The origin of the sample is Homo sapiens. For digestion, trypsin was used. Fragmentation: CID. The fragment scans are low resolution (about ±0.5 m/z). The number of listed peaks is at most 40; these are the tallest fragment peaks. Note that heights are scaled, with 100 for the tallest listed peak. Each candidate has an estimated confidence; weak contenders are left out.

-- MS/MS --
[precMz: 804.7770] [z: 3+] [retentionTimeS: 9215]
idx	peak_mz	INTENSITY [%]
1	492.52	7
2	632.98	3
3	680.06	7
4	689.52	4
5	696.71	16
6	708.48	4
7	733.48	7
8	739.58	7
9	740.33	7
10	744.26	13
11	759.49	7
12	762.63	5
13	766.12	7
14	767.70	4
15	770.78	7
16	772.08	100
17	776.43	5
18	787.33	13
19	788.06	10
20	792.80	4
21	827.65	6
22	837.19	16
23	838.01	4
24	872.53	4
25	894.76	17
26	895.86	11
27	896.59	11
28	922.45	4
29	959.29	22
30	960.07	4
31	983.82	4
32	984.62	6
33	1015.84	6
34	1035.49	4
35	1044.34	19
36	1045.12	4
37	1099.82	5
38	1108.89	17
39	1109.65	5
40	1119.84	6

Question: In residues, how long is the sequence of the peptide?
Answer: Its length is 21 residues.

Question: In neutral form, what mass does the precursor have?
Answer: The m/z less the proton mass (1.00728), all multiplied by 3, is 2411.309 Da.

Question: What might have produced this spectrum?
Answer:
  VPEGLEDVSKYPDLIAELLRR (confident)

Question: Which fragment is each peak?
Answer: 680.06 y11²⁺ | 696.71 y18³⁺ | 740.33 b7 | 744.26 y12²⁺ | 772.08 b14²⁺ or y20³⁺ | 787.33 y13²⁺ | 837.19 y14²⁺ | 894.76 y15²⁺ | 959.29 y16²⁺ | 983.82 y8 | 1015.84 y17²⁺ | 1044.34 y18²⁺ | 1108.89 y19²⁺ | 1119.84 b20²⁺